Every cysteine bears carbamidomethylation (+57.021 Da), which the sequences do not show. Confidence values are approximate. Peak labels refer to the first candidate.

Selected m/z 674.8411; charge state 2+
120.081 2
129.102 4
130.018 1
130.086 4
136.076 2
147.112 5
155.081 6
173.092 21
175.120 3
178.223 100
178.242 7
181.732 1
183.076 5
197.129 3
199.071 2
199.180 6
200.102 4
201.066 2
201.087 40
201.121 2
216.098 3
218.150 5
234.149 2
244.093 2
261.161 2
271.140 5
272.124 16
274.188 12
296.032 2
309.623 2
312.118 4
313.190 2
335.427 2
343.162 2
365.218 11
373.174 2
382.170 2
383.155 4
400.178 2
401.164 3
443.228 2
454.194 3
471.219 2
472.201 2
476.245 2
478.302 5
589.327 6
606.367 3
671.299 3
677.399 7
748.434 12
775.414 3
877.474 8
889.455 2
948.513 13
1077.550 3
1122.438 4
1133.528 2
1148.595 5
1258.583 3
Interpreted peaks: F immonium 120.081 | y1-H2O 129.102 | y1-NH3 130.086 | y1 147.112 | a2 173.092 | b2-H2O 183.076 | AQ internal 200.102 | b2 201.087 | y2-NH3 201.121 | y2 218.150 | IF internal 261.161 | AAQ internal 271.140 | b3 272.124 | AEAA internal 343.162 | y3 365.218 | a4 373.174 | b4-H2O 383.155 | b4 401.164 | b5-H2O 454.194 | b5 472.201 | y4 478.302 | y5-NH3 589.327 | y5 606.367 | y6 677.399 | y7 748.434 | y8 877.474 | y9 948.513 | y10 1077.550 | y11 1148.595
Peptide candidates:
- AEAEAEAAQIFAK | 99%
Modifications: none | Chemical formula: C59H93N15O21 | Calculated mass: 1347.6670 Da | Cleavages seen: 11 of 12 | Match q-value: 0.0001 | Observed mass: 1347.668 Da

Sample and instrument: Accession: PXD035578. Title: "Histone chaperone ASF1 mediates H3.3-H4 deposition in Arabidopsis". Species sampled: Arabidopsis thaliana. The sample: strain: Col-0; method: IP-MS, 140 min gradient, Orbitrap. Proteolysis was carried out with trypsin. Which fragmentation method? HCD.